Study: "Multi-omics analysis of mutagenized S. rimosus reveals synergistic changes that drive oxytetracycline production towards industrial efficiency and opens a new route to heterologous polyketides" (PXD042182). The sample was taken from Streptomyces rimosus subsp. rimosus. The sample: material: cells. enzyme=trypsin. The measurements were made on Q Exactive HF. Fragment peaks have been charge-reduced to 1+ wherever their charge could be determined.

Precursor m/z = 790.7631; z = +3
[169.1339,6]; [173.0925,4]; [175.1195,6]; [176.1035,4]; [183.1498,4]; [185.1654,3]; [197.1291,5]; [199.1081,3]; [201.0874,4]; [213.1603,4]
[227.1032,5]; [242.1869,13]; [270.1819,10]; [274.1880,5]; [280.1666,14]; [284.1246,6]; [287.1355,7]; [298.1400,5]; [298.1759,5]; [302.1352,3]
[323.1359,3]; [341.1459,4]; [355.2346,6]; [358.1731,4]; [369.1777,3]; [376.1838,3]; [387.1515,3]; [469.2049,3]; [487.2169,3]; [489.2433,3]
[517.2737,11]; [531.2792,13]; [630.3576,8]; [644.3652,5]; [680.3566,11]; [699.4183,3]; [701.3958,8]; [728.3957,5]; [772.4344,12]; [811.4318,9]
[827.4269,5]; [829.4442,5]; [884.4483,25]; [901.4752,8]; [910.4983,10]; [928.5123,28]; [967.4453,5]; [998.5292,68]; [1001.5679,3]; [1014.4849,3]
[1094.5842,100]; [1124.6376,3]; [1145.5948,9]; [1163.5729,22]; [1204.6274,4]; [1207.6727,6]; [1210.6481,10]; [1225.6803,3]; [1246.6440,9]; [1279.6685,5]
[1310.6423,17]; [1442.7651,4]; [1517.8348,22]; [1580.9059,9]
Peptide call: KGDNLTVTVPVTFPEAALGGEVR
Confidence: 0.99
Lower-ranked matches: none
Mods: none
Molecular formula: C105H172N28O34
Calculated monoisotopic mass: 2369.2591 Da
Intensity explained: 49%
From protein: Chaperone protein DnaJ (dnaJ1, A0ABY3Z2T2)
Location: 286-308
Species: Streptomyces rimosus
Explained peaks: 169.1339 (VP-CO internal), 173.0925 (EA-CO internal), 175.1195 (y1), 197.1291 (VP internal), 199.1081 (PE-CO internal), 201.0874 (EA internal), 227.1032 (PE internal), 274.1880 (y2), 280.1666 (TVP-H2O internal), 284.1246 (b3-NH3), 298.1400 (PEA internal), 298.1759 (TVP internal), 369.1777 (PEAA internal), 517.2737 (y5), 630.3576 (y6), 701.3958 (y7), 728.3957 (b7), 772.4344 (y8), 811.4318 (b8-H2O), 829.4442 (b8), 884.4483 (y9-NH3), 901.4752 (y9), 910.4983 (b9-H2O), 928.5123 (b9), 998.5292 (y10), 1124.6376 (b11), 1145.5948 (y11), 1207.6727 (b12-H2O), 1225.6803 (b12), 1246.6440 (y12), 1442.7651 (y14)